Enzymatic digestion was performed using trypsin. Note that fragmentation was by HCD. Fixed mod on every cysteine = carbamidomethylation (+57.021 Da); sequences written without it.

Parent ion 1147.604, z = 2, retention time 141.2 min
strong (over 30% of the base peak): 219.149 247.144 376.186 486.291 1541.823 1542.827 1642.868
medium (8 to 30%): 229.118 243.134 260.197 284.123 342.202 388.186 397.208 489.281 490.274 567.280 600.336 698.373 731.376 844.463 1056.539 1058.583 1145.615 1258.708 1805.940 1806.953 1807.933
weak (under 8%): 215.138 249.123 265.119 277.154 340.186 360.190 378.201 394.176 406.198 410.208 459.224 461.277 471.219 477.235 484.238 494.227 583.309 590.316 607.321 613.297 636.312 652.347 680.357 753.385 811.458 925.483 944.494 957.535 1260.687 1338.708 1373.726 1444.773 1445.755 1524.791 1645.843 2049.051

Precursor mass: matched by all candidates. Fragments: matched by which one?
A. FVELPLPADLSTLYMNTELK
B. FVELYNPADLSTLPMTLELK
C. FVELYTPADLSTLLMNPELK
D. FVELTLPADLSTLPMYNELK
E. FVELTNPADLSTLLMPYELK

The answer is C. Matched b and y ions by option: 4 for A, 5 for B, 17 for C, 5 for D and 6 for E.

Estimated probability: 99%
Fragment ions: [(260.197, "y2 +LK"), (486.291, "y4 +PE"), (600.336, "y5 +N"), (731.376, "y6 +M"), (844.463, "y7 +L"), (957.535, "y8 +L"), (1058.583, "y9 +T"), (1145.615, "y10 +S"), (1258.708, "y11 +L"), (1373.726, "y12 +D"), (1444.773, "y13 +A"), (1541.823, "y14 +P"), (1642.868, "y15 +T"), (1805.940, "y16 +Y"), (247.144, "b2 +FV"), (376.186, "b3 +E"), (753.385, "b6 +LYT"), (583.309, "y5-NH3"), (1524.791, "y14-NH3"), (219.149, "a2"), (215.138, "int(TL)"), (229.118, "int(VE)"), (243.134, "int(EL)"), (265.119, "int(YT)"), (277.154, "int(LY)"), (284.123, "int(PAD)"), (340.186, "int(PEL)"), (342.202, "int(VEL)"), (360.190, "int(LYT-H2O)"), (378.201, "int(LYT)"), (388.186, "int(ELY-H2O)"), (397.208, "int(PADL)"), (406.198, "int(ELY)"), (484.238, "int(PADLS)"), (1542.827, "y14 M+1"), (1806.953, "y16 M+1")]